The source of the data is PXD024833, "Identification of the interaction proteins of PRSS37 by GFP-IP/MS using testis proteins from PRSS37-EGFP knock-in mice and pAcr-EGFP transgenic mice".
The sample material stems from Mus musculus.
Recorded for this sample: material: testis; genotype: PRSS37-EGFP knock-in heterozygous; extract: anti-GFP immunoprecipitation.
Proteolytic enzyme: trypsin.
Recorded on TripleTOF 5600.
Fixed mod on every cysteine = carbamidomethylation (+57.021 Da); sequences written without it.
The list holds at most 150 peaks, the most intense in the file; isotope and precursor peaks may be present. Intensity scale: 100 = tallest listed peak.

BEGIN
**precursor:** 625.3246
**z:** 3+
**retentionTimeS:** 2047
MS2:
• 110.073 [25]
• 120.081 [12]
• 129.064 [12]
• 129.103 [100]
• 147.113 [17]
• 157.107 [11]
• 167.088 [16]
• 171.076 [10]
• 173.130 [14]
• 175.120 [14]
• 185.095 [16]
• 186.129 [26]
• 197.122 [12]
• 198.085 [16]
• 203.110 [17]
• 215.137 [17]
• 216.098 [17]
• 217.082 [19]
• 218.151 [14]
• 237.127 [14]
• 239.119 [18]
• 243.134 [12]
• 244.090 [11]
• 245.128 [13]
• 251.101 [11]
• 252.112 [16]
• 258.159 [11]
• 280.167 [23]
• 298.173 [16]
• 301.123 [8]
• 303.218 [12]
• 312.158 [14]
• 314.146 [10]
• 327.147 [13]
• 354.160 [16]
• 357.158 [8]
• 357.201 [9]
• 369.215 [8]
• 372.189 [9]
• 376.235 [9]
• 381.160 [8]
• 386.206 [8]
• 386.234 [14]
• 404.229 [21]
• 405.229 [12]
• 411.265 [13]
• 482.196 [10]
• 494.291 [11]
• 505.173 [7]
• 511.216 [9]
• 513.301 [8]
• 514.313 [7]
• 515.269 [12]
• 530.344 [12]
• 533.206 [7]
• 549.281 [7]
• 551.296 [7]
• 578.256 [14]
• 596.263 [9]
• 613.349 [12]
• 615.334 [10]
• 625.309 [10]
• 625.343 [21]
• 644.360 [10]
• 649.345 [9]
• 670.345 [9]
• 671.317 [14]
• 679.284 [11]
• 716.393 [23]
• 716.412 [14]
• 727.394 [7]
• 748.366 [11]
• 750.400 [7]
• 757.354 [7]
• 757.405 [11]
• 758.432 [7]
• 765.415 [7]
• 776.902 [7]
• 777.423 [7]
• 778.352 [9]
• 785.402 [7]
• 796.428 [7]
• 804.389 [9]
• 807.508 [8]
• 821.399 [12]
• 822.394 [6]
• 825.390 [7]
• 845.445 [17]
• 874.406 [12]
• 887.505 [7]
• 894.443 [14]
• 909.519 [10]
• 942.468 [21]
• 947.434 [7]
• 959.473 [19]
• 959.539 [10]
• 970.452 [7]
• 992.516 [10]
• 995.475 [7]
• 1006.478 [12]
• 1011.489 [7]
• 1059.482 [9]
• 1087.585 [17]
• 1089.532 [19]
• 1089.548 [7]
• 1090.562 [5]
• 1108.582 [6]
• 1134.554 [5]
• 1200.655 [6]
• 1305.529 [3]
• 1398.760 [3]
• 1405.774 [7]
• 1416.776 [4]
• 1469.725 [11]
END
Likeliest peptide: NTEIESLKNEGENLKR
Chance of being right: 90%
Elemental formula: C77H132N24O30
Theoretical neutral mass: 1872.9541 Da
Mass error: -1.1 ppm
Cleavages seen: 12 of 15
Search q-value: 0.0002
Order taken from the database: N1-T2, G11-E12, N13-L14
Peaks accounted for:
| m/z | ion |
|---|---|
| 175.120 | y(1) |
| 303.218 | y(2) |
| 530.344 | y(4) |
| 716.412 | y(6) |
| 845.445 | y(7) |
| 959.473 | y(8) |
| 1087.585 | y(9) |
| 1200.655 | y(10) |
| 644.360 | y(11)^2+ |
| 1416.776 | y(12) |
| 765.415 | y(13)^2+ |
| 216.098 | b(2) |
| 515.269 | b(9)^2+ |
| 942.468 | y(8)-NH3 |
| 1398.760 | y(12)-H2O |
| 198.085 | b(2)-H2O |